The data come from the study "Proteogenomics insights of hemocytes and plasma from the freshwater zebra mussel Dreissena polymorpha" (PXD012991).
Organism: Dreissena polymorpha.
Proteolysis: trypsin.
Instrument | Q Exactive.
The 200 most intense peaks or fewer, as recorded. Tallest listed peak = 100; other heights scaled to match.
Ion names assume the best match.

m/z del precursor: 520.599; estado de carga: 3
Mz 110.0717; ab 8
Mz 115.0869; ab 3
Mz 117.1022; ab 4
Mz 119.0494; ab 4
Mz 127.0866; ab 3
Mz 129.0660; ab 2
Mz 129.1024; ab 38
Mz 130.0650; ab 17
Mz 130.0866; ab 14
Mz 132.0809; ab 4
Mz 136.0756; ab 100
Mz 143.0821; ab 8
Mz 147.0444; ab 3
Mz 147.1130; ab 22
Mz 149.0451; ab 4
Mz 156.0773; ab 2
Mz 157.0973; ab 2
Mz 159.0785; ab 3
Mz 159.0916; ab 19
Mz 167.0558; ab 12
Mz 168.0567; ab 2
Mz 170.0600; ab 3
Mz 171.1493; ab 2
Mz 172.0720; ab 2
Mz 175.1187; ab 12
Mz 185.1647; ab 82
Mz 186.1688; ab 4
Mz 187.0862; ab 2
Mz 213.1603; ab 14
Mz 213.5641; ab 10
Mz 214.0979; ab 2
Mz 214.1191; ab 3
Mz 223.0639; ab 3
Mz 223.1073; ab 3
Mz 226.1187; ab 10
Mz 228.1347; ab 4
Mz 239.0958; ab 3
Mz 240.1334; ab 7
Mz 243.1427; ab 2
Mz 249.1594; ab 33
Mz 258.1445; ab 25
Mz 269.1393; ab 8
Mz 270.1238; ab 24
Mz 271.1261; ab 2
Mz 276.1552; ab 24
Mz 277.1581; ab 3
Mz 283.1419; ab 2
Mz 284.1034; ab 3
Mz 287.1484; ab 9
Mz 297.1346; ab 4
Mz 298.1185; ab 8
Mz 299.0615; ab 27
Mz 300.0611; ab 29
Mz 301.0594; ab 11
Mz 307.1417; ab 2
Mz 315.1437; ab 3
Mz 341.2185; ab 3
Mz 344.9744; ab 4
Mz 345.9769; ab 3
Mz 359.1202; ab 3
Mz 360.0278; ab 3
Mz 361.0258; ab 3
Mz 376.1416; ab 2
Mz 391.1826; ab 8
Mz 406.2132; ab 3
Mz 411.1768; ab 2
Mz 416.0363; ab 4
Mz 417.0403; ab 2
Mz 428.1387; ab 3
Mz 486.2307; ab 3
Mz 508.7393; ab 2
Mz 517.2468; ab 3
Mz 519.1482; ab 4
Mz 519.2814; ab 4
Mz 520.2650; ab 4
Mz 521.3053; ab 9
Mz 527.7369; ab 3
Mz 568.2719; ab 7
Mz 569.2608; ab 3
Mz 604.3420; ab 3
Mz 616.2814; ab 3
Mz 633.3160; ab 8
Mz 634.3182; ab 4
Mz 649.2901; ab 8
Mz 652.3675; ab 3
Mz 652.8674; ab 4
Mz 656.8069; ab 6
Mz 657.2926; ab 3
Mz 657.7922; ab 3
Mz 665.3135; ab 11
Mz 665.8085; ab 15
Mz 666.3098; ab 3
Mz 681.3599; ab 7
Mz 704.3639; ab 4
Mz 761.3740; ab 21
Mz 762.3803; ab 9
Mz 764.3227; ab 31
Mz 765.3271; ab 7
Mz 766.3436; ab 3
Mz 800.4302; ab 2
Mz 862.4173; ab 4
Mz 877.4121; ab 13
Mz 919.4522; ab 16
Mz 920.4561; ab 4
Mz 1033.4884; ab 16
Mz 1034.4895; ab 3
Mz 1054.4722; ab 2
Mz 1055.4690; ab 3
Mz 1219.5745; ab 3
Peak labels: a2 (185.1647), y1-H2O (129.1024), y2-H2O (258.1445), y2 (276.1552), y1 (147.1130), y7 (761.3740), immonium W (159.0916), y9 (919.4522), y10 (1033.4884), y12-NH3(2+) (665.8085), y1-NH3 (130.0866), b2 (213.1603), y12-H2O(2+) (665.3135), y7 iso1 (762.3803), y3 (391.1826), y5 (633.3160), y9 iso1 (920.4561), y6 (704.3639), y8 (862.4173), a2 iso1 (186.1688), y5 iso1 (634.3182), y11 (1219.5745), y10 iso1 (1034.4895), b3 (341.2185), y5-NH3 (616.2814), y2 iso1 (277.1581), y10(2+) (517.2468), y12-NH3(2+) iso1 (666.3098), y10-NH3(2+) (508.7393), y3-H2O(2+) (187.0862)
Best candidate: LVQWNGTGANKDEK (confidence 0.99)
Mods: none | Chemical formula: C67H106N20O23 | Calculated monoisotopic mass: 1558.7740 Da | Explained intensity: 40% | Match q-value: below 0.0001